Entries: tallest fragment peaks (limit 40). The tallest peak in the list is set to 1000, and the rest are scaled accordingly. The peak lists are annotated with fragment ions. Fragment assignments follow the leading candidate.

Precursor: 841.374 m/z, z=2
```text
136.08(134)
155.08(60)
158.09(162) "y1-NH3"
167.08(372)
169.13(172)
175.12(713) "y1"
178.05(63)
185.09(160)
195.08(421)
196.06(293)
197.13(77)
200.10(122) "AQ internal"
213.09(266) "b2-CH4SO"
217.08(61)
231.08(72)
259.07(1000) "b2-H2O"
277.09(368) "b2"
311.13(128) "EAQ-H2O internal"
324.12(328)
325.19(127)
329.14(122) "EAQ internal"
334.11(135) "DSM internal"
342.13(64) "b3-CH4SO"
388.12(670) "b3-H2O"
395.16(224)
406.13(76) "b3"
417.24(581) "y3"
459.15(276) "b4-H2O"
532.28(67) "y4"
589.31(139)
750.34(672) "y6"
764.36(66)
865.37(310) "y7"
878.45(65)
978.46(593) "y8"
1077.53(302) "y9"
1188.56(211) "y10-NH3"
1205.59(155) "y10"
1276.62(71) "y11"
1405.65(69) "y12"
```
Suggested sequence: EM(+15.99)EAQVLDSMDLER
Assignment confidence: confident, 99%
Other possibilities: nothing close
PTMs: oxidation on M2; Monoisotopic mass: 1680.7335 Da; Share of listed intensity explained: 72%; Precursor neutral mass: 1680.733 Da; Order taken from the database: E1-M2, S9-M10, L12-E13

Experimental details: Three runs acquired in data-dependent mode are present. The protein sample was treated with trypsin for digestion. Method used for fragmentation: HCD.